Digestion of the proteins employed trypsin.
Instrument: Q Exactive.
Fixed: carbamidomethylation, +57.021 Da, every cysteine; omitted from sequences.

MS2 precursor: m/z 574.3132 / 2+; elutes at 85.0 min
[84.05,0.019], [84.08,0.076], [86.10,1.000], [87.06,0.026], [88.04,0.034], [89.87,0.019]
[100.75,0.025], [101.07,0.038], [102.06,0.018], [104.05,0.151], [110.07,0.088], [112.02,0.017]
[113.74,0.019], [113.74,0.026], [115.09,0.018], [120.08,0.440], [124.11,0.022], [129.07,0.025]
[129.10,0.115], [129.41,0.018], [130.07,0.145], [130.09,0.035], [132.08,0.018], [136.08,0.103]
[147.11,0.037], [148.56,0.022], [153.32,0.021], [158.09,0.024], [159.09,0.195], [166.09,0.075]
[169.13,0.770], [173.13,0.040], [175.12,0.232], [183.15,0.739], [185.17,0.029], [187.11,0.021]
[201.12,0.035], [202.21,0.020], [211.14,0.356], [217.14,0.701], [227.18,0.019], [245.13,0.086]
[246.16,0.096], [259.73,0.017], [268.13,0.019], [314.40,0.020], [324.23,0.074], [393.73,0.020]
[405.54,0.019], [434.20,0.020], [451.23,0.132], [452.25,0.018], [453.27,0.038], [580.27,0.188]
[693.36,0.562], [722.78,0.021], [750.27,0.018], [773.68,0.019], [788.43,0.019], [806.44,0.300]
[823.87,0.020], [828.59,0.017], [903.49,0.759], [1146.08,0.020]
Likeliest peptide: IMPLLEFER
Reliability: almost certain
Mods: none
Theoretical neutral mass: 1146.6107 Da
Error: +1.0 ppm
Bond coverage: 6 of 8
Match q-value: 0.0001
Observed mass: 1146.612 Da
Residues whose order the peaks leave open: I1-M2, F7-E8
Peak labels: 84.05 (Imm-E-H2O); 86.10 (Imm-L/I); 102.06 (Imm-E); 104.05 (Imm-M); 120.08 (Imm-F); 158.09 (y1-NH3+); 175.12 (y1+); 183.15 (int(PL-CO)); 211.14 (int(PL)); 217.14 (a2+); 227.18 (int(LL)); 245.13 (b2+); 324.23 (int(PLL)); 434.20 (y3-NH3+); 451.23 (y3+); 452.25 (y7++); 453.27 (int(PLLE)); 580.27 (y4+); 693.36 (y5+); 788.43 (y6-H2O+); 806.44 (y6+); 903.49 (y7+)